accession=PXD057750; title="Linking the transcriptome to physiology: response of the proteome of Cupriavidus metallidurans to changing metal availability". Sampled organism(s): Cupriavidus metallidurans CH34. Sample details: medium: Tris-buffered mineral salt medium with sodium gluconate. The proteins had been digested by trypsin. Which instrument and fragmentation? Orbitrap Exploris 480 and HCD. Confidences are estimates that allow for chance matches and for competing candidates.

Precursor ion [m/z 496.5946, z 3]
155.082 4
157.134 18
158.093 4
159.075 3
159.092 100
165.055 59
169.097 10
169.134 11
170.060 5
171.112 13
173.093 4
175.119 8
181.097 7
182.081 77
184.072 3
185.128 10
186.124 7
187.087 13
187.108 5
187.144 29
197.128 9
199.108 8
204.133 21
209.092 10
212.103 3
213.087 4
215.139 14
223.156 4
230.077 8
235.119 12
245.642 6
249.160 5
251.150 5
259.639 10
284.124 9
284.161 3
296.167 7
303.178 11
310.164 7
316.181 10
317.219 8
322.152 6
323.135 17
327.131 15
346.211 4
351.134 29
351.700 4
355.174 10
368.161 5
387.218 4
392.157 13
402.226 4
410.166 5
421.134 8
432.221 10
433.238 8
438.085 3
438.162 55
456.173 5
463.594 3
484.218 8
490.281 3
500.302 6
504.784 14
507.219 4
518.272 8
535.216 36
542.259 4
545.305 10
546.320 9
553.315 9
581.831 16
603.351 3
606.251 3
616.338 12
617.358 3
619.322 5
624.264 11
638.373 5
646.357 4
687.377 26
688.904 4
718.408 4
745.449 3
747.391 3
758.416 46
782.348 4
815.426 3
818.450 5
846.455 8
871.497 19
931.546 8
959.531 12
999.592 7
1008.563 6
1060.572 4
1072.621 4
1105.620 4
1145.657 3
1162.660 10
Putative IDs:
* ALEGGNIDTALSGAAK (90%)
Molecular formula: C62H106N18O24
Share of listed intensity explained: 6%
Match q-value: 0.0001
Source protein: Isoquinoline 1-oxidoreductase subunit beta (iorB, Q1LQU5)
Organism: Cupriavidus metallidurans
Observed mass: 1486.762 Da
Order not shown by the fragments: A1-L2, E3-G5, I7-D8, G13-K16
Peaks accounted for:
346.211 → y4
433.238 → y5
546.320 → y6
617.358 → y7
718.408 → y8
1060.572 → y11
185.128 → b2
542.259 → b6
815.426 → y9-H2O
157.134 → a2